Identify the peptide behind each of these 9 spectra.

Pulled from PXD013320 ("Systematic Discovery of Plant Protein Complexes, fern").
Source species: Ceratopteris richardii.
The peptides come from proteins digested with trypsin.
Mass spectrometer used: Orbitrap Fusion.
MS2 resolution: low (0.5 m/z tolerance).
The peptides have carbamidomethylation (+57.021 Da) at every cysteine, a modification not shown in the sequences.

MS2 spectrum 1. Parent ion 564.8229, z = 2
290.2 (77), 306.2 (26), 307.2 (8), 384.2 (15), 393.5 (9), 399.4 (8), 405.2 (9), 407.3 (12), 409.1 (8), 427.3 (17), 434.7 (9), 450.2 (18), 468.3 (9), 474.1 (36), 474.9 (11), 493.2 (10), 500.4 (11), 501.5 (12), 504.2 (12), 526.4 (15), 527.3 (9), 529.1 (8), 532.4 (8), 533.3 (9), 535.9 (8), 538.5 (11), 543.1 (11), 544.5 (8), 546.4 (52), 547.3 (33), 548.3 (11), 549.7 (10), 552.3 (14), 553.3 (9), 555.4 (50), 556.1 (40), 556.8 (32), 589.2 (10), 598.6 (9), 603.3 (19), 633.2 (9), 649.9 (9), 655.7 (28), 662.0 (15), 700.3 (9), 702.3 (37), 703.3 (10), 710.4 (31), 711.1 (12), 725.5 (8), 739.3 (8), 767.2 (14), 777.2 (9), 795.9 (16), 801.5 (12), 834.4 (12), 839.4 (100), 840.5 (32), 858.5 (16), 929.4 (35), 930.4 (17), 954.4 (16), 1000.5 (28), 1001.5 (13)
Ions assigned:
* 290.2 = y2 +DR
* 405.2 = y3 +D
* 504.2 = y4 +V
* 603.3 = y5 +V
* 702.3 = y6 +V
* 801.5 = y7 +V
* 858.5 = y8 +G
* 929.4 = y9 +A
* 1000.5 = y10 +A
* 427.3 = b5
* 526.4 = b6 +V
* 839.4 = b9 +VVD
* 954.4 = b10 +D
* 409.1 = b5-H2O
* 555.4 = precursor-H2O^2+
* 556.8 = precursor-NH3^2+
* 703.3 = y6 13C
* 840.5 = b9 13C
* 930.4 = y9 13C
* 1001.5 = y10 13C
Interpretation: KAAGVVVVDDR - 0.99
PTMs: none | Formula: C48H85N15O16 | Explained intensity: 47%

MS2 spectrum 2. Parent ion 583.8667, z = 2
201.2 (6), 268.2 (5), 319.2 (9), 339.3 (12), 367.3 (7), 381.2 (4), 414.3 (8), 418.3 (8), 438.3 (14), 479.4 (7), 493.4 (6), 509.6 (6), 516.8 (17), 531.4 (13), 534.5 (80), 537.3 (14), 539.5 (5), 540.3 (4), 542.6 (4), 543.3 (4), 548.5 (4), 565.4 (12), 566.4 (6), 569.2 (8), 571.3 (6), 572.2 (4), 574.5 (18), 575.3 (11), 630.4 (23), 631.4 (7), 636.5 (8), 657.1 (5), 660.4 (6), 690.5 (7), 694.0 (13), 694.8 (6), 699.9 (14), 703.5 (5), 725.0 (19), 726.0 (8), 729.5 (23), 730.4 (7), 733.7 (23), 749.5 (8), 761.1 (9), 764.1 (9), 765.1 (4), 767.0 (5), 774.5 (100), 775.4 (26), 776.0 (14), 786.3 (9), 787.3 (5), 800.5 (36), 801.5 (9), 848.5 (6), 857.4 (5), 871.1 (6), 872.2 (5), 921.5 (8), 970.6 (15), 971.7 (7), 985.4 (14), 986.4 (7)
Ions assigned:
* 319.2 = y3 +GSR
* 418.3 = y4 +V
* 531.4 = y5 +L
* 630.4 = y6 +V
* 729.5 = y7 +V
* 800.5 = y8 +A
* 970.6 = y10 +GL
* 534.5 = y11^2+ +P
* 367.3 = b4
* 438.3 = b5 +A
* 537.3 = b6 +V
* 636.5 = b7 +V
* 749.5 = b8 +L
* 848.5 = b9 +V
* 339.3 = a4
* 631.4 = y6 13C
* 730.4 = y7 13C
* 801.5 = y8 13C
* 971.7 = y10 13C
Interpretation: VPGLAVVLVGSR - 0.99
PTMs: none | Formula: C53H95N15O14 | Explained intensity: 39%

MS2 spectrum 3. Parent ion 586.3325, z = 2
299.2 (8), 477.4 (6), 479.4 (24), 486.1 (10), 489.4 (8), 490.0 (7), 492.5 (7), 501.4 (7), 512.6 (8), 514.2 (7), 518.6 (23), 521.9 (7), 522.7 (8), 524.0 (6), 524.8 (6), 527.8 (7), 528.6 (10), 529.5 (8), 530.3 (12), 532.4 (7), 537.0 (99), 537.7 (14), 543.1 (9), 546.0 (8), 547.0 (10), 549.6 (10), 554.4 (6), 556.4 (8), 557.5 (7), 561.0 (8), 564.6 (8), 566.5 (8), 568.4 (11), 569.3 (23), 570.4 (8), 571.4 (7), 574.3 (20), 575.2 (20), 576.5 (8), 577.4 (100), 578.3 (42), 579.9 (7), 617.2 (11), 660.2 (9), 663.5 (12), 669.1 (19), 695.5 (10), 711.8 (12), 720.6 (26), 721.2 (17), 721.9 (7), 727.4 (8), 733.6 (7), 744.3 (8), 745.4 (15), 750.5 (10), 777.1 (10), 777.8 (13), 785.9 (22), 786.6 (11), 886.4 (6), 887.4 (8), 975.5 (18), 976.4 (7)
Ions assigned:
* 745.4 = y7
* 975.5 = y9 +TE
* 537.0 = y10^2+ +P
* 727.4 = y7-H2O
* 577.4 = precursor-H2O^2+
* 976.4 = y9 13C
Interpretation: VPTETELALAK - 0.90
PTMs: none | Formula: C52H90N12O18 | Explained intensity: 28%

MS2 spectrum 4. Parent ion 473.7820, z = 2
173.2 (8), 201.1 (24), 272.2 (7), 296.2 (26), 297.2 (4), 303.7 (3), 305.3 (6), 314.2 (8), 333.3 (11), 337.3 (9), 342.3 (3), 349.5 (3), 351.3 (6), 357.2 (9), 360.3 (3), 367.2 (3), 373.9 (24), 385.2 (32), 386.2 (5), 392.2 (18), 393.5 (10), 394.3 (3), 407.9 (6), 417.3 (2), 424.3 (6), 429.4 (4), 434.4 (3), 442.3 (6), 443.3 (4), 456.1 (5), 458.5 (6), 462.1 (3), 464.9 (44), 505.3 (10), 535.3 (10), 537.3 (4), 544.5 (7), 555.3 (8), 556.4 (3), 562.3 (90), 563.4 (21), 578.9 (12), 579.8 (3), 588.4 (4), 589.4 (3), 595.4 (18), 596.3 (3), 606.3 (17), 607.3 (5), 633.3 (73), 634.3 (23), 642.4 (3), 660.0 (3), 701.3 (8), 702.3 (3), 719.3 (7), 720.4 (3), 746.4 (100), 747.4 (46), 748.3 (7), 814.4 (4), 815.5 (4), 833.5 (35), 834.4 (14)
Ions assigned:
* 305.3 = y3 +SAK
* 392.2 = y4 +S
* 505.3 = y5 +L
* 562.3 = y6 +G
* 633.3 = y7 +A
* 746.4 = y8 +L
* 373.9 = y8^2+
* 833.5 = y9 +S
* 201.1 = b2 +IS
* 314.2 = b3 +L
* 385.2 = b4 +A
* 442.3 = b5 +G
* 555.3 = b6 +L
* 642.4 = b7 +S
* 296.2 = b3-H2O
* 367.2 = b4-H2O
* 424.3 = b5-H2O
* 537.3 = b6-H2O
* 173.2 = a2
* 357.2 = a4
* 464.9 = precursor-H2O^2+
* 386.2 = b4 13C
* 556.4 = b6 13C
* 563.4 = y6 13C
* 634.3 = y7 13C
* 747.4 = y8 13C
* 834.4 = y9 13C
Interpretation: ISLAGLSSAK - 0.99
PTMs: none | Formula: C41H75N11O14 | Explained intensity: 75%

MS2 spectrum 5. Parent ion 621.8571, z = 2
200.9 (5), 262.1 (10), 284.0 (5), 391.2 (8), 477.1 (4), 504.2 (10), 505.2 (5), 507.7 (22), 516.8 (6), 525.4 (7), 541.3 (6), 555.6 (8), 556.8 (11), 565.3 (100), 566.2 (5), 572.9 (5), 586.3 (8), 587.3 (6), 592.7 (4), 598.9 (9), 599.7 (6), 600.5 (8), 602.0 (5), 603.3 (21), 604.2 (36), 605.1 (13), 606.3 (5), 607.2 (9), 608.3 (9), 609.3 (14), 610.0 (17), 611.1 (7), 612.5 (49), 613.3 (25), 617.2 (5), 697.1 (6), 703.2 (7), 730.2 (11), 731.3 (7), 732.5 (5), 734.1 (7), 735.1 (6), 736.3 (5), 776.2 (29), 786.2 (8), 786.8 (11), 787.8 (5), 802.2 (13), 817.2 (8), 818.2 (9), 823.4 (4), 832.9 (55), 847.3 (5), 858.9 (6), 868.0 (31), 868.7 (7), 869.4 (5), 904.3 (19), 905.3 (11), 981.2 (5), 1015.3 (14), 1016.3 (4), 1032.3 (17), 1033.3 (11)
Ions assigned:
* 262.1 = y2 +SR
* 391.2 = y3 +E
* 504.2 = y4 +L
* 617.2 = y5 +L
* 730.2 = y6 +I
* 817.2 = y7 +S
* 904.3 = y8 +S
* 1032.3 = y9 +Q
* 516.8 = y9^2+
* 565.3 = y10^2+ +P
* 981.2 = b9
* 1015.3 = y9-NH3
* 507.7 = y9-H2O^2+
* 609.3 = b6-NH3
* 612.5 = precursor-H2O^2+
* 905.3 = y8 13C
* 1016.3 = y9-NH3 13C
* 1033.3 = y9 13C
Interpretation: LPQSSILLESR - 0.99
PTMs: none | Formula: C54H95N15O18 | Explained intensity: 40%

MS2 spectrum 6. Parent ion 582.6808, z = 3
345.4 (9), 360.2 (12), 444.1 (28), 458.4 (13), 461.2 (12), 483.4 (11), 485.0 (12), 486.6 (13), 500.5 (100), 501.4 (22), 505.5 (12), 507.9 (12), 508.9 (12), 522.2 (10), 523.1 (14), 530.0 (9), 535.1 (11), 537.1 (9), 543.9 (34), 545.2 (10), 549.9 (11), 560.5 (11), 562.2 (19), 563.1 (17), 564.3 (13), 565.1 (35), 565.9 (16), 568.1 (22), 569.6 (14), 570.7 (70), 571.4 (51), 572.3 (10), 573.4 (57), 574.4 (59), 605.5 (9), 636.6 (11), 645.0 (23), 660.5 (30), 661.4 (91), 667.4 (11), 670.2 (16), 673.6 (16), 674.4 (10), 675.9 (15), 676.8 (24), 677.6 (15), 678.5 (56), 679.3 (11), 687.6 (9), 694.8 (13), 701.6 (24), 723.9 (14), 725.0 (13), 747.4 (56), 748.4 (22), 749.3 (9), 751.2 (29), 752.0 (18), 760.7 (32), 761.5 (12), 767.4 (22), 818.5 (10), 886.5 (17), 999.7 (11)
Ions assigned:
* 458.4 = y4
* 573.4 = y5 +D
* 660.5 = y6 +S
* 747.4 = y7 +S
* 760.7 = y14^2+
* 574.4 = b5
* 886.5 = b8 +LQA
* 999.7 = b9 +L
* 500.5 = b9^2+
* 543.9 = b10^2+ +S
* 645.0 = b12^2+ +SD
* 701.6 = b13^2+ +L
* 751.2 = b14^2+ +V
* 748.4 = y7 13C
Interpretation: LILHPLQALSSDLVAR - 0.99
PTMs: none | Formula: C79H136N22O22 | Explained intensity: 36%

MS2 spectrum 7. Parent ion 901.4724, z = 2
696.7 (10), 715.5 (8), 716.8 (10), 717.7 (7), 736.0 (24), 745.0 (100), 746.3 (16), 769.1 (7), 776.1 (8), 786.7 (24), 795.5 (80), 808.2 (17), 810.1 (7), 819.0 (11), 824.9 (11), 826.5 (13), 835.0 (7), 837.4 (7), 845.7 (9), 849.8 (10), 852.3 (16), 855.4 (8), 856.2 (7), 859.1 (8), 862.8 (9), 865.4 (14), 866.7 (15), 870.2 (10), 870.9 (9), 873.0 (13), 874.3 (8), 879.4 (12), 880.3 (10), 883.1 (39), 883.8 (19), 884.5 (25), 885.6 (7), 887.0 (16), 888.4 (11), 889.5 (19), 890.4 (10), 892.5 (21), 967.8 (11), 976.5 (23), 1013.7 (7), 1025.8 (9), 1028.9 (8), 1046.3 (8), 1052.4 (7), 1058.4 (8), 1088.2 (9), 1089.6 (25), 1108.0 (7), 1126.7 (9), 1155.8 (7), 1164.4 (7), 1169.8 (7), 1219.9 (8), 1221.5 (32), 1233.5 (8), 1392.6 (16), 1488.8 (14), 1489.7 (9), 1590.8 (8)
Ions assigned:
* 976.5 = y10
* 1089.6 = y11 +I
* 696.7 = y14^2+ +NGM
* 1488.8 = y15 +P
* 745.0 = y15^2+
* 795.5 = y16^2+ +T
* 826.5 = b8
* 888.4 = y9-NH3
* 892.5 = precursor-H2O^2+
* 1489.7 = y15 13C
Interpretation: IVTPNGMIAGTVEVSEGK - 0.90
PTMs: none | Formula: C77H132N20O27S | Explained intensity: 33%

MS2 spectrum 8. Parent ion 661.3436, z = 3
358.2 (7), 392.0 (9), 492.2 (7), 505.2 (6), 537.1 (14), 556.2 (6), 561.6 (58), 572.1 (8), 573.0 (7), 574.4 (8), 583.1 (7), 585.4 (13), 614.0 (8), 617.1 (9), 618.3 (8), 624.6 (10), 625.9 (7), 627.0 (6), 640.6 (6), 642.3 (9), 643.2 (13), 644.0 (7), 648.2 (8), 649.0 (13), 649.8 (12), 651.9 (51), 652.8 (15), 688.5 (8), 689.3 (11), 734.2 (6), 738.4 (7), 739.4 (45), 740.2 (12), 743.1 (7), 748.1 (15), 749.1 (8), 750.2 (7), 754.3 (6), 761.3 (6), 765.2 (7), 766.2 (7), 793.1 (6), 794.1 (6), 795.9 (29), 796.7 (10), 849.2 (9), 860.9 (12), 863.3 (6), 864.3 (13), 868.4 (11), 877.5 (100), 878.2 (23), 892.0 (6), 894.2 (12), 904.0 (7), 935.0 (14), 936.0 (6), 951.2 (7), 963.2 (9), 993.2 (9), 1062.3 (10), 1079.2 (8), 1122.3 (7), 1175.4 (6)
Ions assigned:
* 537.1 = y5
* 765.2 = y7 +DI
* 894.2 = y8 +E
* 624.6 = y12^2+
* 689.3 = y13^2+ +K
* 739.4 = y14^2+ +T
* 795.9 = y15^2+ +L
* 877.5 = y16^2+ +Y
* 585.4 = y16^3+
* 935.0 = y17^2+ +D
* 392.0 = b3 +LDY
* 505.2 = b4 +L
* 868.4 = y16-H2O^2+
Interpretation: LDYLTKPSGLEDIGFGEK - 0.99
PTMs: none | Formula: C90H140N20O30 | Explained intensity: 35%

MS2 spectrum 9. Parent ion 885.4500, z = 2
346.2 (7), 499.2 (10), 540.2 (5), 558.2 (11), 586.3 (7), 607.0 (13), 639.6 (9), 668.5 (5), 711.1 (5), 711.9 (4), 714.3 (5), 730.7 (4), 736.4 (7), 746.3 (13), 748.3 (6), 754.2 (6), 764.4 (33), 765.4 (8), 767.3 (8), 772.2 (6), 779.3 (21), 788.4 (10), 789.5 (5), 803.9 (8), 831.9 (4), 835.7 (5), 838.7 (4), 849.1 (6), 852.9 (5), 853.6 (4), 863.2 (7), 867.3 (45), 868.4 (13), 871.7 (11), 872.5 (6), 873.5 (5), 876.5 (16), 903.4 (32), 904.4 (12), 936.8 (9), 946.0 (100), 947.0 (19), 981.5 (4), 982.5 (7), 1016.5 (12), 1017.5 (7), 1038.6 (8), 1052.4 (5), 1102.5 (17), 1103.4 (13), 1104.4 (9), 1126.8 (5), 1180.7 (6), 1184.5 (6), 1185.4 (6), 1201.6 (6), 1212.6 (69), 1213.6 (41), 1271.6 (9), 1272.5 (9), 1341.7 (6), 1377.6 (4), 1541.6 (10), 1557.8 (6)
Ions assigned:
* 499.2 = y4
* 586.3 = y5 +S
* 788.4 = y7 +SD
* 903.4 = y8 +D
* 1016.5 = y9 +I
* 1212.6 = y11 +PV
* 607.0 = y11^2+
* 1341.7 = y12 +E
* 1557.8 = y14 +SE
* 779.3 = y14^2+
* 558.2 = b5
* 754.2 = b7 +PV
* 867.3 = b8 +I
* 982.5 = b9 +D
* 1184.5 = b11 +SD
* 1271.6 = b12 +S
* 540.2 = b5-H2O
* 736.4 = b7-H2O
* 876.5 = precursor-H2O^2+
* 789.5 = y7 13C
* 868.4 = b8 13C
* 904.4 = y8 13C
* 1017.5 = y9 13C
* 1213.6 = y11 13C
* 1272.5 = b12 13C
Interpretation: LVSEEPVIDSDSPNLR - 0.99
PTMs: none | Formula: C75H124N20O29 | Explained intensity: 49%